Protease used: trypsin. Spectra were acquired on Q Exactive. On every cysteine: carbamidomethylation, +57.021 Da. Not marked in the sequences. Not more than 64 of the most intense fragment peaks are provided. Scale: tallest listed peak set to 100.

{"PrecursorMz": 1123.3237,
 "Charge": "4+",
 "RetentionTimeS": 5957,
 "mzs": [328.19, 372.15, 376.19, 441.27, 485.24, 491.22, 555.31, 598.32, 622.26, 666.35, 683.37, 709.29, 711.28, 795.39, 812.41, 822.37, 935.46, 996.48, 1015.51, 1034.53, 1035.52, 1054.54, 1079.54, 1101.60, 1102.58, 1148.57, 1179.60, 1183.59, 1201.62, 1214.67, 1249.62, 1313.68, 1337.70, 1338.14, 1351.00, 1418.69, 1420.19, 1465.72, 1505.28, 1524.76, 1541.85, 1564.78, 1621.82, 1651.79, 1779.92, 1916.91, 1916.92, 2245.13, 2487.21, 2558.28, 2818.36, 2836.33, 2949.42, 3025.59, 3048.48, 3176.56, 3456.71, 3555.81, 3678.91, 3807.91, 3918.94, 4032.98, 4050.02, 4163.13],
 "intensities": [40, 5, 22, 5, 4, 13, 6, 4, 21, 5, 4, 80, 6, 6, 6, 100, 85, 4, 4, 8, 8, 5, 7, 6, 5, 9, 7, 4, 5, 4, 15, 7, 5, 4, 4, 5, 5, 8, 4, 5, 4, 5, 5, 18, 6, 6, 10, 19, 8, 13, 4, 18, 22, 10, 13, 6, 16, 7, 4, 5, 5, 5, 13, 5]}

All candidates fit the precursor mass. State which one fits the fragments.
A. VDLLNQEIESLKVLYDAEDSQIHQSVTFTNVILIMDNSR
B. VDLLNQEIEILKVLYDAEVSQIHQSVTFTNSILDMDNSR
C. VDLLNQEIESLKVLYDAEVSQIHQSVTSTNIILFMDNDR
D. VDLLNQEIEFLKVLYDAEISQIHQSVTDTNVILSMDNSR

(D)
Matching the b and y ions to the spectrum gives 14 for A, 13 for B, 11 for C and 39 for D.

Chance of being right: 0.99
Fragment ions: {"328.19": "b3", "372.15": "int. NQE", "376.19": "y3", "441.27": "b4", "485.24": "int. LNQE", "491.22": "y4", "555.31": "b5", "622.26": "y5", "666.35": "b6-NH3", "683.37": "b6", "709.29": "y6", "795.39": "b7-NH3", "812.41": "b7", "822.37": "y7", "935.46": "y8", "1015.51": "y18 2+", "1034.53": "y9", "1054.54": "b9", "1079.54": "y19 2+", "1148.57": "y10", "1179.60": "y21 2+", "1183.59": "b10-H2O", "1201.62": "b10", "1249.62": "y11", "1418.69": "y25 2+", "1465.72": "y13", "1524.76": "y27 2+", "1541.85": "b13", "1564.78": "y14", "1651.79": "y15", "1916.92": "y17", "2487.21": "y22", "2558.28": "y23", "2818.36": "y25-H2O", "2836.33": "y25", "2949.42": "y26", "3025.59": "b26", "3048.48": "y27", "3176.56": "y28", "3456.71": "b30", "3555.81": "b31", "3678.91": "y32", "3807.91": "y33", "3918.94": "y34-NH3", "4032.98": "y35-NH3", "4050.02": "y35", "4163.13": "y36"}